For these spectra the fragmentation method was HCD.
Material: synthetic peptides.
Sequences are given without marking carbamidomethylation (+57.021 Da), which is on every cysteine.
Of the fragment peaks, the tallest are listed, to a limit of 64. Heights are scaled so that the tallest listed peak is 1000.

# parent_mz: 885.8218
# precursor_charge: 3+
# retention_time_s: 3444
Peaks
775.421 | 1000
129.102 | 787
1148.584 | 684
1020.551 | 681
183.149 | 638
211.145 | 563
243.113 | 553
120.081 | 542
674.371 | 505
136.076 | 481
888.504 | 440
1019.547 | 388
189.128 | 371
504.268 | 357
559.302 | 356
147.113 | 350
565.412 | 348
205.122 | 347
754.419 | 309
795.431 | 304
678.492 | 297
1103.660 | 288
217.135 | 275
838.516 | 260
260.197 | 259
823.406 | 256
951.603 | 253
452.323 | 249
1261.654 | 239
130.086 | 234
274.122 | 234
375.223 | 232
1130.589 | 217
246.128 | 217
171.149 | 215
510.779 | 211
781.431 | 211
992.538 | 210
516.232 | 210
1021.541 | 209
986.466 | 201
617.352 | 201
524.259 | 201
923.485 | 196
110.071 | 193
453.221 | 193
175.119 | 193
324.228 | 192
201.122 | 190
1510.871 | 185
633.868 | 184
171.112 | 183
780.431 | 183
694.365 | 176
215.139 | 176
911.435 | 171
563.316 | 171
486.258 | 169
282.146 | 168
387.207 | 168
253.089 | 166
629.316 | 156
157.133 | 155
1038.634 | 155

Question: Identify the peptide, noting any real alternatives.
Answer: LPIKILCLSNNQIEMITGLEDLK, 0.99

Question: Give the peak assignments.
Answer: 147.11 y1; 260.20 y2; 375.22 y3; 504.27 y4; 617.35 y5; 674.37 y6; 775.42 y7; 888.50 y8; 1019.55 y9; 1148.58 y10; 211.15 b2; 324.23 b3; 452.32 b4; 565.41 b5; 678.49 b6; 838.52 b7; 951.60 b8; 1038.63 b9; 633.87 b11^2; 129.10 y1-H2O; 130.09 y1-NH3; 486.26 y4-H2O; 1130.59 y10-H2O; 183.15 a2; 171.11 int. GL; 201.12 int. LS; 215.14 int. IT; 246.13 int. LC-CO; 274.12 int. LC; 387.21 int. ILC